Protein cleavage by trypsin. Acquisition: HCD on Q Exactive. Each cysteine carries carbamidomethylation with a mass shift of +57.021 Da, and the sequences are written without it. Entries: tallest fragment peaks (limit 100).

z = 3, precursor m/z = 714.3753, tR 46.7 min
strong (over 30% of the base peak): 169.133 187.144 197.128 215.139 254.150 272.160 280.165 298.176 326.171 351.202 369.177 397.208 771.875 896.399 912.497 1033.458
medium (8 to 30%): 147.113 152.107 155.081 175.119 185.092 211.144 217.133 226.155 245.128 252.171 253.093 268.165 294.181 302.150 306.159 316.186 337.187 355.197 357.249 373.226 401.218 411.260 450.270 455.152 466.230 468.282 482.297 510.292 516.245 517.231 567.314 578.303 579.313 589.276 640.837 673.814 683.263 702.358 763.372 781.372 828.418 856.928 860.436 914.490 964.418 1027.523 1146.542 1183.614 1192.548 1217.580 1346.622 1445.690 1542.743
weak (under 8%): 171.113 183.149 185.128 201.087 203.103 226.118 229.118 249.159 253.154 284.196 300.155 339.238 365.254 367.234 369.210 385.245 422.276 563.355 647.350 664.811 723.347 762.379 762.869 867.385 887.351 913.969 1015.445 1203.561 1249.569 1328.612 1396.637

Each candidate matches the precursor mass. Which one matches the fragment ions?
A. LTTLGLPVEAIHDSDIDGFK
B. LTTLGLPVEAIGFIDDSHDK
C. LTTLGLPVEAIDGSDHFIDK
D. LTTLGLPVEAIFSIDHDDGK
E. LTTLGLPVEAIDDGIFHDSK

Select A (LTTLGLPVEAIHDSDIDGFK). The b and y ions that match come to 21 for A, 15 for B, 15 for C, 15 for D and 15 for E.

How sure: near certain, 99%
Fragment matches: 147.113 = y1 | 294.181 = y2 | 351.202 = y3 | 466.230 = y4 | 579.313 = y5 | 781.372 = y7 | 896.399 = y8 | 1033.458 = y9 | 517.231 = y9(2+) | 1146.542 = y10 | 1217.580 = y11 | 1346.622 = y12 | 673.814 = y12(2+) | 1445.690 = y13 | 723.347 = y13(2+) | 1542.743 = y14 | 771.875 = y14(2+) | 828.418 = y15(2+) | 856.928 = y16(2+) | 215.139 = b2 | 316.186 = b3 | 1015.445 = y9-H2O | 1328.612 = y12-H2O | 664.811 = y12-H2O(2+) | 762.869 = y14-H2O(2+) | 197.128 = b2-H2O | 298.176 = b3-H2O | 411.260 = b4-H2O | 468.282 = b5-H2O | 187.144 = a2 | 171.113 = int LG | 183.149 = int LP-CO | 185.092 = int TT-H2O | 185.128 = int AI | 201.087 = int EA | 203.103 = int TT | 211.144 = int LP | 229.118 = int VE | 253.093 = int HD | 254.150 = int TLG-H2O | 268.165 = int GLP | 272.160 = int TLG | 284.196 = int LGL | 300.155 = int VEA | 326.171 = int PVE | 367.234 = int GLPV | 385.245 = int TLGL | 397.208 = int PVEA | 455.152 = int HDSD | 510.292 = int PVEAI | 647.350 = int PVEAIH